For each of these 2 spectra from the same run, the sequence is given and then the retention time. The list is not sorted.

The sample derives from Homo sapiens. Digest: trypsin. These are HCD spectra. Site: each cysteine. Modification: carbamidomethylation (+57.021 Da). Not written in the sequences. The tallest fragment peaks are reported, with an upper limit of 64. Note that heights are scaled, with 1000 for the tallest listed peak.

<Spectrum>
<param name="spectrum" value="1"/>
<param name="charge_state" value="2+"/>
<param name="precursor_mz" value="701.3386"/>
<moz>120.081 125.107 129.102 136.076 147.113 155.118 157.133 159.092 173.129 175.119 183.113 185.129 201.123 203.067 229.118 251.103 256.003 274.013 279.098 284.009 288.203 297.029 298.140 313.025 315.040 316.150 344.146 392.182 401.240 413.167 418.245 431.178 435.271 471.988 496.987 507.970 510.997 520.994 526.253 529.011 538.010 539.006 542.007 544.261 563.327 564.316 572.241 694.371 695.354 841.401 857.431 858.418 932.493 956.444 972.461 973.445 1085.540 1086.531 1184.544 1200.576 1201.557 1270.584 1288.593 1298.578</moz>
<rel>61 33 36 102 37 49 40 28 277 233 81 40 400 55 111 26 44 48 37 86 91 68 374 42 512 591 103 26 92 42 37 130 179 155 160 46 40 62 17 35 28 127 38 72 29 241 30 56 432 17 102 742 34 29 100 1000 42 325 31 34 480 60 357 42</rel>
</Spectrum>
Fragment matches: 175.12 y1 +R, 288.20 y2 +I, 435.27 y3 +F, 564.32 y4 +Q[Deamidated], 695.35 y5 +M, 858.42 y6 +Y, 973.45 y7 +D, 1086.53 y8 +L, 1201.56 y9 +D, 1288.59 y10 +S, 201.12 b2 +LS, 316.15 b3 +D, 544.26 b5 +LD, 418.25 y3-NH3, 1270.58 y10-H2O, 183.11 b2-H2O, 298.14 b3-H2O, 526.25 b5-H2O, 173.13 a2, 203.07 internal-SD, 229.12 internal-DL, 251.10 internal-DY-CO, 279.10 internal-DY, 344.15 internal-DLD, 392.18 internal-LDY, 431.18 internal-SDLD, 120.08 immonium F, 136.08 immonium Y
Best hit: LSDLDYMQ[Deamidated]FIR
Match confidence: confident
RT: 54.6 min

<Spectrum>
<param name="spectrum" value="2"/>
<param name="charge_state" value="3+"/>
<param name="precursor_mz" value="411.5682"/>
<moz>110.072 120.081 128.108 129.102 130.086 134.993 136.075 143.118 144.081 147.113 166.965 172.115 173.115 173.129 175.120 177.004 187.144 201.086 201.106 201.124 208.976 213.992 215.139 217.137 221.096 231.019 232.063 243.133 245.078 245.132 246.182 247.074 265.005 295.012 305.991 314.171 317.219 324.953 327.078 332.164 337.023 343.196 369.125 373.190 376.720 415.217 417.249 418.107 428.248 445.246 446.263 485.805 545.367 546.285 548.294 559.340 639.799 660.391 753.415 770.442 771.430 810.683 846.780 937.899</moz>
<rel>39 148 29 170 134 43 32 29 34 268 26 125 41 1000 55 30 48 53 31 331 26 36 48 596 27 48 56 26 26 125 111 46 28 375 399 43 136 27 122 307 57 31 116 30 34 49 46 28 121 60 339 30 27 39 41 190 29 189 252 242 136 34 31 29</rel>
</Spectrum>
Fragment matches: 147.11 y1 +K, 246.18 y2 +V, 317.22 y3 +A, 446.26 y4 +E, 559.34 y5 +L, 660.39 y6 +T, 201.12 b2 +SL, 332.16 b3 +M, 445.25 b4 +I, 129.10 y1-H2O, 130.09 y1-NH3, 428.25 y4-H2O, 770.44 y7-H2O, 771.43 y7-NH3, 173.13 a2, 187.14 internal-TL-CO, 201.09 internal-EA, 215.14 internal-TL, 217.14 internal-LM-CO, 243.13 internal-LE, 245.13 internal-LM, 314.17 internal-LEA, 343.20 internal-IQT, 373.19 internal-MIQ, 415.22 internal-TLEA
Best hit: SLMIQTLEAVK
Match confidence: confident
RT: 50.0 min